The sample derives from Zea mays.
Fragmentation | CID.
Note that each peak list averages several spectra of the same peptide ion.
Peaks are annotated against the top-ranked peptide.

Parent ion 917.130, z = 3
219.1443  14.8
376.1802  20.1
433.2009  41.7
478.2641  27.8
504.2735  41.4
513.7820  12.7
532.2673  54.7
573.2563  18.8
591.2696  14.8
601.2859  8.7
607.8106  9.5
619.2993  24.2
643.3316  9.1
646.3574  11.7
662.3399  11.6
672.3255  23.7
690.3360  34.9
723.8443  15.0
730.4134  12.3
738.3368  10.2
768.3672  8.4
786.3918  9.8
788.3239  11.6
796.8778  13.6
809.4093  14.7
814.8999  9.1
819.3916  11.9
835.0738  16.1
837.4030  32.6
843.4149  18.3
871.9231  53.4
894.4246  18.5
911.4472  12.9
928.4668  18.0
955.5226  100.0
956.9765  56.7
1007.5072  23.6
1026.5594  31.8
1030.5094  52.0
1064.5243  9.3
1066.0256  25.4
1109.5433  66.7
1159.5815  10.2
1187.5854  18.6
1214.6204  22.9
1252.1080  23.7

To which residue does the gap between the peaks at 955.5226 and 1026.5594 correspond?
Observed difference: 71.0368. Matching residue: alanine (A). Residue mass: 71.0371.

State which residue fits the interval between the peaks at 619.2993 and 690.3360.
Gap: 71.0367 | Match: alanine (A) | Residue mass: 71.0371

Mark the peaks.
{"219.1443": "a2", "376.1802": "b3", "433.2009": "b4", "478.2641": "y9²⁺", "504.2735": "a5", "513.7820": "y10²⁺", "532.2673": "b5", "601.2859": "b6-H2O", "607.8106": "y12²⁺", "619.2993": "b6", "643.3316": "y13²⁺", "662.3399": "a7", "672.3255": "b7-H2O", "690.3360": "b7", "730.4134": "y6", "786.3918": "y17²⁺", "809.4093": "a8", "814.8999": "y18²⁺", "819.3916": "b8-H2O", "835.0738": "y28³⁺", "837.4030": "b8", "843.4149": "y19²⁺", "871.9231": "y20²⁺", "894.4246": "b9", "911.4472": "precursor-NH3³⁺", "928.4668": "y21²⁺", "955.5226": "y9", "956.9765": "y22²⁺", "1007.5072": "b10", "1026.5594": "y10", "1030.5094": "y23²⁺", "1064.5243": "b11", "1066.0256": "y24²⁺", "1109.5433": "y25²⁺", "1187.5854": "y27²⁺", "1214.6204": "y12", "1252.1080": "y28²⁺"}

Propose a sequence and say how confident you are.
FVEGVSAFGLGGGGGTAAGMAPGAHLAVYK
Confidence: 99%
Other candidates: -